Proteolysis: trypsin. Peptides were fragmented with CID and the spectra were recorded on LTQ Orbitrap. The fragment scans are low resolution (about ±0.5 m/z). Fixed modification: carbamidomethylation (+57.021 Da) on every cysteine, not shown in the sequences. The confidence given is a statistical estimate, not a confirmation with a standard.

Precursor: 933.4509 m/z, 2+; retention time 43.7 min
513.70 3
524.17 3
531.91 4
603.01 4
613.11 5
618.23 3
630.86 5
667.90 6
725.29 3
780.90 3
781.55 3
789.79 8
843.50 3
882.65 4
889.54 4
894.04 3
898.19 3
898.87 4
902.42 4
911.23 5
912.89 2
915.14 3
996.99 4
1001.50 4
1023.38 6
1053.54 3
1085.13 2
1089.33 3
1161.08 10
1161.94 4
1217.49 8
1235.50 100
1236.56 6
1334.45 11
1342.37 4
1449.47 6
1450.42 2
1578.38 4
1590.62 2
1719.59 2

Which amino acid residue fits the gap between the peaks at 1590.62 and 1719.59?
That is a gap of 128.97, so it matches glutamate (E) (residue mass 129.04).

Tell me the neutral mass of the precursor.
Subtract 1.00728 from the m/z and multiply the result by 2: 1864.887 Da.

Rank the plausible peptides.
  TWEDVPDEIKETFEK | confident

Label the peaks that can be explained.
y4 at 524.17; b4 at 531.91; a5 at 603.01; b5-H2O at 613.11; y10++ at 618.23; b5 at 630.86; y11++ at 667.90; y12++ at 725.29; y13++ at 789.79; y14++ at 882.65; y8 at 1023.38; b9 at 1085.13; y10-H2O at 1217.49; y10 at 1235.50; y10 13C at 1236.56; y11 at 1334.45; b11 at 1342.37; y12 at 1449.47; y12 13C at 1450.42; y13 at 1578.38; b13 at 1590.62; b14 at 1719.59

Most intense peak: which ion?
The peak at m/z 1235.50 is y10: the last 10 residues (PDEIKETFEK), charge 1+.

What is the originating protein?
Iron-regulated ABC transporter membrane component SufB (C8U37_11210, A0A2T5IIW4), residues 90 to 104.

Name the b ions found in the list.
b4, b5, b9, b11, b13 and b14.